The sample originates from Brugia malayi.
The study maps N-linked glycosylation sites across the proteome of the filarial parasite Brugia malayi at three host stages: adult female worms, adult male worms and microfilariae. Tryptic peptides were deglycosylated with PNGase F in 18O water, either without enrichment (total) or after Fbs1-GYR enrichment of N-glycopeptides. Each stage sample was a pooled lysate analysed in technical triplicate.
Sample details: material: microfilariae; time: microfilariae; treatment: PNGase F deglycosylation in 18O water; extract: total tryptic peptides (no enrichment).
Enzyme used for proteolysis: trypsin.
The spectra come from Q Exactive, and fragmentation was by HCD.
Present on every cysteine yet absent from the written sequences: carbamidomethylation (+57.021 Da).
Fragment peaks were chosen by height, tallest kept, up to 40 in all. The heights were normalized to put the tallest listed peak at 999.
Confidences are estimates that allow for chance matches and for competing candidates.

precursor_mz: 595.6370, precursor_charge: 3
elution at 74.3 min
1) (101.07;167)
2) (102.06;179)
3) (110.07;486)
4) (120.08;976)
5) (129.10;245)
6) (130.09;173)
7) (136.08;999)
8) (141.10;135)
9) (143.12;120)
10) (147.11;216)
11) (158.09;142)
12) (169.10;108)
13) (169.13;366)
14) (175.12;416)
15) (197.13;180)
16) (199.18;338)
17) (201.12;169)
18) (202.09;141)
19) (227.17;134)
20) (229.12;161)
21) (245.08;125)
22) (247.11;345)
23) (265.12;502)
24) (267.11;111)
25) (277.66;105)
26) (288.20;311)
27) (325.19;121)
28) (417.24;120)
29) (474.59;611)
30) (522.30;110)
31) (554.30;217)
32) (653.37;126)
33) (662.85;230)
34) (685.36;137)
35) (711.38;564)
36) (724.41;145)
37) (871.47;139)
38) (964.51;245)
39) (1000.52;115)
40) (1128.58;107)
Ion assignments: 175.12: y1; 288.20: y2; 417.24: y3; 554.30: y4; 277.66: y4++; 653.37: y5; 724.41: y6; 871.47: y7; 1000.52: y8; 1128.58: y9; 662.85: y11++; 711.38: y12++; 474.59: y12+++; 158.09: y1-NH3; 102.06: a1; 265.12: a2; 141.10: internal AP-CO; 169.10: internal AP; 169.13: internal PV-CO; 197.13: internal PV; 267.11: internal HE; 325.19: internal PVQ; 101.07: Q immonium; 110.07: H immonium; 120.08: F immonium; 136.08: Y immonium
Best hit: EYAPPVQEFAVHELR
Confidence: firm, 99%
Mods: none
Monoisotopic mass: 1783.8893 Da
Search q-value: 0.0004
From protein: mannose-6-phosphate isomerase (Bm13978, A0A4E9EY54)
Organism: Brugia malayi
Measured neutral mass: 1783.889 Da
Stretches of unproven order: E1-A3, P5-V6